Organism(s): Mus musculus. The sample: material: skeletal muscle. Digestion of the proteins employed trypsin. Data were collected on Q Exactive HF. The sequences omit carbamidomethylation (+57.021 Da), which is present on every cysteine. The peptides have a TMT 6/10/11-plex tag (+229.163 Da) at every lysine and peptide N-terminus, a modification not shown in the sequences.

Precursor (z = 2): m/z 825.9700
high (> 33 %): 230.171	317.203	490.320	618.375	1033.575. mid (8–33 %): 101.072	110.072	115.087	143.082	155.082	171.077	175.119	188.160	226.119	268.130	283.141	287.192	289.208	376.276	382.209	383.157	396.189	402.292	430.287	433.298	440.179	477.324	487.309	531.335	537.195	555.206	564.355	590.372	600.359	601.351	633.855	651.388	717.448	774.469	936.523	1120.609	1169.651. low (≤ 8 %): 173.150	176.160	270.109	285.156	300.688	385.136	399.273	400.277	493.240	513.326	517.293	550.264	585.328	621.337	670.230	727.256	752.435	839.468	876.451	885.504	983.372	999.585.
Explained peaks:
230.17,intact tag
1033.58,y8+
317.20,b1+
376.28,y1+
531.34,b3+
430.29,b2+
936.52,y7+
651.39,y4+
402.29,a2+
600.36,b4-H2O+
564.36,y3+
477.32,y2+
289.21,a1+
1120.61,y9+
517.29,y8++
752.44,y5+
839.47,y6+
513.33,b3-H2O+
What it could be: {"SITSPPSTSSTK": "very high"}
PTMs: only the fixed ones | Molecular formula: C65[13C]8H125N15[15N]2O25 | Precursor error: +0.8 ppm | Explained intensity: 43% | Bond coverage: 11 of 11 | Species: Mus musculus | Stretches of unproven order: none